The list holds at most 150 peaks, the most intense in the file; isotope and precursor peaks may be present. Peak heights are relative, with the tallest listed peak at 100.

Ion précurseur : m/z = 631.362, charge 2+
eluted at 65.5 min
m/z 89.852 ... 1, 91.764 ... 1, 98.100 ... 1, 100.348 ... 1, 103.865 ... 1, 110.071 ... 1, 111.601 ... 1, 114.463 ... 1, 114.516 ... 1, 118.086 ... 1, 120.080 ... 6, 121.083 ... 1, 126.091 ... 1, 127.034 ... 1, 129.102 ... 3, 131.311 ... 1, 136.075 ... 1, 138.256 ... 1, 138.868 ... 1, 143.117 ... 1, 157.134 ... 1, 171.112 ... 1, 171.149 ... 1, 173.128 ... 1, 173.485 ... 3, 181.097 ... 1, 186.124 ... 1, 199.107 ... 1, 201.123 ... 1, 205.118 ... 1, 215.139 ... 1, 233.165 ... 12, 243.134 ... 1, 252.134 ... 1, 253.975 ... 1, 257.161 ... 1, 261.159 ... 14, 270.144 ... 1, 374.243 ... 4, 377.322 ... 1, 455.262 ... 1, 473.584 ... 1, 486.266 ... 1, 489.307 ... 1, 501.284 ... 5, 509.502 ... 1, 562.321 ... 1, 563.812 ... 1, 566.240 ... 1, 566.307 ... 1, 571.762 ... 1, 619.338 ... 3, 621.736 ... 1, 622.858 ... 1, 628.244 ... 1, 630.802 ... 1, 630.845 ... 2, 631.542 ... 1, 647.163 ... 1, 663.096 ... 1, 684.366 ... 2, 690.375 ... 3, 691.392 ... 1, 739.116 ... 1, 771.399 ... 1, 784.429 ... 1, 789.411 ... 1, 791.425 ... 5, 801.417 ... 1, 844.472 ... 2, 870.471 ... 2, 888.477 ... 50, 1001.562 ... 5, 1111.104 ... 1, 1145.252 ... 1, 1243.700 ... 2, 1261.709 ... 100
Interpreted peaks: 118.09 [y1] | 205.12 [y2] | 562.32 [y6] | 619.34 [y7] | 690.38 [y8] | 791.43 [y9] | 888.48 [y10] | 1001.56 [y11] | 501.28 [y11²⁺] | 261.16 [b2] | 374.24 [b3] | 870.47 [y10-H2O] | 563.81 [b12-H2O²⁺] | 233.17 [a2] | 1261.71 [precursor] | 171.11 [int PT-CO] | 181.10 [int PT-H2O] | 186.12 [int GK] | 199.11 [int PT] | 252.13 [int PTA-H2O] | 257.16 [int AGK] | 270.14 [int PTA] | 455.26 [int PTAGK] | 120.08 [immonium F] | 121.08 [immonium F+i]
Peptide: FLLPTAGKGATSV
P(correct): 99%
Alternative assignments: -
PTMs: none
Molecular formula: C58H96N14O17
Monoisotopic mass: 1260.7078 Da
Bond coverage: 8 of 12
Residues whose order the peaks leave open: F1-L2, K8-T11

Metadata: The sample originates from Homo sapiens. Conditions of this sample: run type: fraction series; strain: SK-N-MC expressing HLA-A*02:01; material: cells; health: Ewing sarcoma; treatment: untreated; extract: HLA class I peptides (bb7.2 immunoprecipitation); fraction: 2. Note that the peptides were measured with no protease digestion. The instrument was Orbitrap Fusion.